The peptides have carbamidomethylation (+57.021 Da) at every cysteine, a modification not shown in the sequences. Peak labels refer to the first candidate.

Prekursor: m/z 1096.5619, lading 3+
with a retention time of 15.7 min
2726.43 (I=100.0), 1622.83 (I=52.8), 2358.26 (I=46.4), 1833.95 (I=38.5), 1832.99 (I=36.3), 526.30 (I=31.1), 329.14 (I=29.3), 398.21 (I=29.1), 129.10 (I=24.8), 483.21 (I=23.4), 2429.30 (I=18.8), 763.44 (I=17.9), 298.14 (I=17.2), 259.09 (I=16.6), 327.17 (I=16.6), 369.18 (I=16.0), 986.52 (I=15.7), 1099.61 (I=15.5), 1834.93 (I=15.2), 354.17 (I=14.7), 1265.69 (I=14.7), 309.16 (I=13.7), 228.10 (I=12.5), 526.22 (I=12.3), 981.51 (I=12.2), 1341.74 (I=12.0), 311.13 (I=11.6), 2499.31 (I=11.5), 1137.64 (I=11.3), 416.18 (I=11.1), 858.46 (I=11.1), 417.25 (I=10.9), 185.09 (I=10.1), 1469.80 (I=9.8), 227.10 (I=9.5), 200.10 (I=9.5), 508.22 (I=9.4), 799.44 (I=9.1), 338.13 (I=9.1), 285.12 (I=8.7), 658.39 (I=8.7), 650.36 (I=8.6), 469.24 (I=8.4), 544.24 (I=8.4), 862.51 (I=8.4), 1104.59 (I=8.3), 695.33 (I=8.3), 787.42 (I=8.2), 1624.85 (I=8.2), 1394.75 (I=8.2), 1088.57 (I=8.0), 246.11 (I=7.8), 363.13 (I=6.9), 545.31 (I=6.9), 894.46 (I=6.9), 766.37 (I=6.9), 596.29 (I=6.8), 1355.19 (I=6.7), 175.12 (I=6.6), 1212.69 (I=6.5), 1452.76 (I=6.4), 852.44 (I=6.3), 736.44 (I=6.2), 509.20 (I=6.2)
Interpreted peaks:
  175.12 y1
  650.36 y5
  763.44 y6
  862.51 y7
  1137.64 y9
  1265.69 y10
  1394.75 y11
  1622.83 y13
  1832.99 y15
  2358.26 y20
  2429.30 y21
  2726.43 y24
  246.11 b3
  1355.19 y24-NH3++
  228.10 b3-H2O
  329.14 b4-H2O
  416.18 b5-H2O
  544.24 b6-H2O
  200.10 int. QA
  227.10 int. PE
  298.14 int. PEA
  309.16 int. PTQ-H2O
  327.17 int. PTQ
  369.18 int. PEAA
  526.30 int. PTQAK
Assignment: SGTTSQPEAAPTQAKPLPMEQFQVIQSFLR
Estimated confidence: 0.90
Other contenders: n/a
Calculated mass: 3286.6656 Da | Precursor error: -0.5 ppm | Share of listed intensity explained: 53% | Bonds covered: 13 of 29 | Residues whose order the peaks leave open: S1-T3, T4-Q6, P7-A9, P11-K15, P16-L17, P18-M19, F22-Q23, Q26-L29

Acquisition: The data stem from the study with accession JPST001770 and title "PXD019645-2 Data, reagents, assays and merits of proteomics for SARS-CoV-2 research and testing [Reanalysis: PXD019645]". Peptides were produced with trypsin as the protease. Acquisition was done on Orbitrap Fusion Lumos.